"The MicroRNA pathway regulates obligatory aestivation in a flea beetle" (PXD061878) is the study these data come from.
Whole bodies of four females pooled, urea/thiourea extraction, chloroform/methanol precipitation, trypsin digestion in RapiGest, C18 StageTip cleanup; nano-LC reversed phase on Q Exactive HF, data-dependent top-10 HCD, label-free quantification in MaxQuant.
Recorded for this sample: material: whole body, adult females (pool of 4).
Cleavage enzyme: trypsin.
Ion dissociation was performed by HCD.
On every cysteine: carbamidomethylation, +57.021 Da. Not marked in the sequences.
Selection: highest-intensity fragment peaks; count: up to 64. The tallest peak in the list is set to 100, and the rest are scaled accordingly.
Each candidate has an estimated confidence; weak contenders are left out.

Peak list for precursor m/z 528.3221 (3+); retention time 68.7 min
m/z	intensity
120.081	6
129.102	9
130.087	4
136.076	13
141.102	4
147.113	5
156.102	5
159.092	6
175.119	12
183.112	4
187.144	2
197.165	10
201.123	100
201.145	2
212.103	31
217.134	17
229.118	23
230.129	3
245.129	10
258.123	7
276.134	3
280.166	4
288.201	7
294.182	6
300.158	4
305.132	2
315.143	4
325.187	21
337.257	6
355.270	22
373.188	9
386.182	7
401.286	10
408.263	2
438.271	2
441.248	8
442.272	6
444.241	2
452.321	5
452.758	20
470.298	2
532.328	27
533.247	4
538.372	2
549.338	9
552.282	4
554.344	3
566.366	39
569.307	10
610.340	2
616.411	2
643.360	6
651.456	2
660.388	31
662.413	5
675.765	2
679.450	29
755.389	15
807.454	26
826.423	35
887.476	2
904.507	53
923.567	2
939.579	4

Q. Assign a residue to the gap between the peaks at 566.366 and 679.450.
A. That is a gap of 113.084, so it matches leucine or isoleucine (L/I) (residue mass 113.084).

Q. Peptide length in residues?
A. Length: 13 residues.

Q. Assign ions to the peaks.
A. {"175.119": "y1 +R", "288.201": "y2 +L", "401.286": "y3 +L", "201.145": "y3 2+", "532.328": "y4 +M", "660.388": "y5 +Q", "807.454": "y6 +F", "904.507": "y7 +P", "452.758": "y7 2+", "355.270": "b3 +KLI", "452.321": "b4 +P", "566.366": "b5 +N", "679.450": "b6 +I", "923.567": "b8 +PF", "643.360": "y5-NH3", "887.476": "y7-NH3", "444.241": "y7-NH3 2+", "337.257": "b3-H2O", "549.338": "b5-NH3", "538.372": "a5", "651.456": "a6", "212.103": "int. PN", "217.134": "int. PF-CO", "245.129": "int. PF", "276.134": "int. FQ", "325.187": "int. IPN", "373.188": "int. PFQ", "438.271": "int. LIPN", "120.081": "immonium F"}

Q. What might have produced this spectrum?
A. KLIPNIPFQMLLR
Posterior probability: 0.99
Likely interfering peptide: DIAWQFFK/2 at m/z 527.77, with y1 147.113, b2 229.118, y2 294.182, b3 300.158, y3 441.248, y4 569.307, y5 755.389, y6 826.423